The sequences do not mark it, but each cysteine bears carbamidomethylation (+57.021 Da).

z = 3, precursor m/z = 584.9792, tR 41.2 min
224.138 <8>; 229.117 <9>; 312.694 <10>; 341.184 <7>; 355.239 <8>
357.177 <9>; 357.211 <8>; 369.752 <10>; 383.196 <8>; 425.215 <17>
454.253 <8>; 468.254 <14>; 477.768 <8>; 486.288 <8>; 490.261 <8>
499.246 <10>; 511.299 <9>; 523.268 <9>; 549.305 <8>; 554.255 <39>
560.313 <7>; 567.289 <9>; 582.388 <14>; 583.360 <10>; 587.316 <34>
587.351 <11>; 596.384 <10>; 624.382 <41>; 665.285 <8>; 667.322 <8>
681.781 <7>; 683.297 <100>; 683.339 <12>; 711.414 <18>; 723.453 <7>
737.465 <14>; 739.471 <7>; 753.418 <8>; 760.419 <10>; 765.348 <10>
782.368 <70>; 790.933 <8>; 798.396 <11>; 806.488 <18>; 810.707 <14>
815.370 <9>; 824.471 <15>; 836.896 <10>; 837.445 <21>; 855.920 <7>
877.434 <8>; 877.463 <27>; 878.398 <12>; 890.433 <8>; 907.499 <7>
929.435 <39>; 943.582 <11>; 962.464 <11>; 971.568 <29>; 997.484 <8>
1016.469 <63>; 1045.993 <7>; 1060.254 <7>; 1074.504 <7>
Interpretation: KRPELISFVEESYR
Confidence: very strong, 99%
Mods: none | Intensity explained: 50% | Residues whose order the peaks leave open: K1-E4, S12-R14
Assignments: [(229.12, "internal VE"), (312.69, "b5 2+"), (425.22, "y3"), (486.29, "b8 2+"), (511.30, "b4"), (554.26, "y4"), (596.38, "a5"), (624.38, "b5"), (665.29, "y5-H2O"), (683.30, "y5"), (737.47, "b6"), (765.35, "y6-NH3"), (782.37, "y6"), (806.49, "b7-H2O"), (929.44, "y7"), (971.57, "b8"), (1016.47, "y8")]

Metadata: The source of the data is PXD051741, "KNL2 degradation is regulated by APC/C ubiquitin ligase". The sample was taken from Arabidopsis thaliana. Sample conditions: extract: IgG bead affinity purification, in-gel tryptic digest. The proteins underwent trypsin digestion. Instrument of acquisition: maXis.